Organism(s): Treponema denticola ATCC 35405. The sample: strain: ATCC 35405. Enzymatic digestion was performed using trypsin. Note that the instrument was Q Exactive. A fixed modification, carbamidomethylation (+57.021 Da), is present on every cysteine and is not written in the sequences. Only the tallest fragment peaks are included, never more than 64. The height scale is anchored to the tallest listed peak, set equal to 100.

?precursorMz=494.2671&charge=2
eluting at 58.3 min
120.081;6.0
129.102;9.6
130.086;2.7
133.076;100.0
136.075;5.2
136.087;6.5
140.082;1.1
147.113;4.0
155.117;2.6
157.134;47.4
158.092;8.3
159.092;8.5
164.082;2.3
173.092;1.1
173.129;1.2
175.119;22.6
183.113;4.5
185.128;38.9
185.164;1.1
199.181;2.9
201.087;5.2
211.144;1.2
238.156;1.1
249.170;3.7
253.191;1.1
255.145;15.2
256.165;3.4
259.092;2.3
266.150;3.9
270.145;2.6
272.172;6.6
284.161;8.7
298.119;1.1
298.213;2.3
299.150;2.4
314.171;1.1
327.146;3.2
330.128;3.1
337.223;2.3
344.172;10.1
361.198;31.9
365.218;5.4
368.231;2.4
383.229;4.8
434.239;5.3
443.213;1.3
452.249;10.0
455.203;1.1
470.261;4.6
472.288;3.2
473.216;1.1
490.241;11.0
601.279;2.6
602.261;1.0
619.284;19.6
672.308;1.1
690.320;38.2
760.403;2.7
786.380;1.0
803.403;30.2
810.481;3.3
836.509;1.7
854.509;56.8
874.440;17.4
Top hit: LALAEEWR
Reliability: 0.99
Competing matches: none found
Formula: C45H70N12O13
Calculated monoisotopic mass: 986.5185 Da
Explained intensity: 51%
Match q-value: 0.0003
Protein match: Elongation factor G 1 (fusA1, Q73R08)
Organism: Treponema denticola
Labelled peaks:
| m/z | ion |
|---|---|
| 157.134 | a2+ |
| 185.128 | b2+ |
| 690.320 | y5+ |
| 361.198 | y2+ |
| 803.403 | y6+ |
| 175.119 | y1+ |
| 619.284 | y4+ |
| 874.440 | y7+ |
| 490.241 | y3+ |
| 344.172 | y2-NH3+ |
| 159.092 | immonium W |
| 158.092 | y1-NH3+ |
| 201.087 | internal-AE |
| 256.165 | internal-ALA |
| 330.128 | internal-AEE |
| 601.279 | y4-H2O+ |
| 298.213 | b3+ |
| 259.092 | internal-EE |
| 443.213 | internal-LAEE |
| 314.171 | internal-LAE |
| 173.092 | internal-AE-CO |
| 473.216 | y3-NH3+ |
| 672.308 | y5-H2O+ |
| 786.380 | y6-NH3+ |
| 602.261 | y4-NH3+ |